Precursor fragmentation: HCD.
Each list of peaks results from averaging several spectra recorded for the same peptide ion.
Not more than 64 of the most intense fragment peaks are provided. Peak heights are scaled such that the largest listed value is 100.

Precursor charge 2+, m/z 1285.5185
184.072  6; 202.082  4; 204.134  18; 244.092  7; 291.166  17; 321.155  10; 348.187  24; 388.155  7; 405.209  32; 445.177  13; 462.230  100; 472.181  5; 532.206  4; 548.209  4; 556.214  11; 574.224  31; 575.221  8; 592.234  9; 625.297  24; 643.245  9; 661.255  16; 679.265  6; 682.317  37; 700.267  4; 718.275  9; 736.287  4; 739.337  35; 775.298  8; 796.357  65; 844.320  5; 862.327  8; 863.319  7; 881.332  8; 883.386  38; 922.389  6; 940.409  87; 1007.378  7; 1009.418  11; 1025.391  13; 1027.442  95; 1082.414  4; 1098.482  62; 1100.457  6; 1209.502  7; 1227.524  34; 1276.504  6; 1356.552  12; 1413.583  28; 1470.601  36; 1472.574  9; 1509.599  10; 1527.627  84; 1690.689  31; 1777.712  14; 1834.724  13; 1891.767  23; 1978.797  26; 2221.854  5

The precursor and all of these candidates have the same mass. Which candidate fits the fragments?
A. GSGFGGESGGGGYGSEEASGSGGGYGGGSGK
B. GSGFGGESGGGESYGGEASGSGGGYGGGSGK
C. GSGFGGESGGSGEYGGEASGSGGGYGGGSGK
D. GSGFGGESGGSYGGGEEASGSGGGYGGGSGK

D, i.e. GSGFGGESGGSYGGGEEASGSGGGYGGGSGK. A count of matched b and y ions gives 25 for A, 24 for B, 25 for C and 28 for D.

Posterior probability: 99%
Fragment ions:
b3-H2O: 184.072
b3: 202.082
y2: 204.134
internal-GGE: 244.092
y3: 291.166
y4: 348.187
b5-H2O: 388.155
y5: 405.209
b6-H2O: 445.177
y6: 462.230
b7-H2O: 574.224
b7-H2O isotope: 575.221
b7: 592.234
y7: 625.297
b8-H2O: 661.255
b8: 679.265
y8: 682.317
b9-H2O: 718.275
b9: 736.287
y9: 739.337
b10-H2O: 775.298
y10: 796.357
b11-H2O: 862.327
b11-H2O isotope: 863.319
y11: 883.386
y12-H2O: 922.389
y12: 940.409
y13-H2O: 1009.418
b12-H2O: 1025.391
y13: 1027.442
b13-H2O: 1082.414
y14: 1098.482
y15-H2O: 1209.502
y15: 1227.524
parent-H2O++: 1276.504
y16: 1356.552
y17: 1413.583
y18: 1470.601
y19-H2O: 1509.599
y19: 1527.627
y20: 1690.689
y21: 1777.712
y22: 1834.724
y23: 1891.767
y24: 1978.797
y27: 2221.854